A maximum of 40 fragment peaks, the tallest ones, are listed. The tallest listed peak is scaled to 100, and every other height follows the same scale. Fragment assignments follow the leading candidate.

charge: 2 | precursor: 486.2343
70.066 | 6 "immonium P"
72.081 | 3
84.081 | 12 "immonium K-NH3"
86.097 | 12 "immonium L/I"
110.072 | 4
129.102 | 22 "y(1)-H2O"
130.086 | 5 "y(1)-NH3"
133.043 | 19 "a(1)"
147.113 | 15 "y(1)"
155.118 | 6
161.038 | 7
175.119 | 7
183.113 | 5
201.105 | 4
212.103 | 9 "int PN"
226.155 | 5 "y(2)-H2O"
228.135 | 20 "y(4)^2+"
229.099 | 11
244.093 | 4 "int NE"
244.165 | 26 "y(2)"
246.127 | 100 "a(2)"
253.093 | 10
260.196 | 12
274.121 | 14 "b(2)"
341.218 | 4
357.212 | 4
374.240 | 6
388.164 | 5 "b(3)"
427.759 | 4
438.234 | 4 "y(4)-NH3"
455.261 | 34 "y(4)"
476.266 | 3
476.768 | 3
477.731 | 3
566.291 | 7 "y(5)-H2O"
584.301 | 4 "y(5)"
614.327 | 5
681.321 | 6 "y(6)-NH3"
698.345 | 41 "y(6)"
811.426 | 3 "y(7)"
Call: C(+57.02)INEPNPK
Certainty: 0.99
Formula: C40H66N12O14S
Calculated mass: 970.4542 Da
Matched intensity: 79%
Backbone bonds with an ion: 6 of 7
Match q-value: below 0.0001
Source protein: SUMO-activating enzyme subunit (A0A7M7PYL7)
Position in protein: 435-442
Precursor neutral mass: 970.454 Da

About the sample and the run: Sample source (organism): Nasonia vitripennis. Proteolytic enzyme: trypsin. The experiment used Q Exactive HF as its mass spectrometer.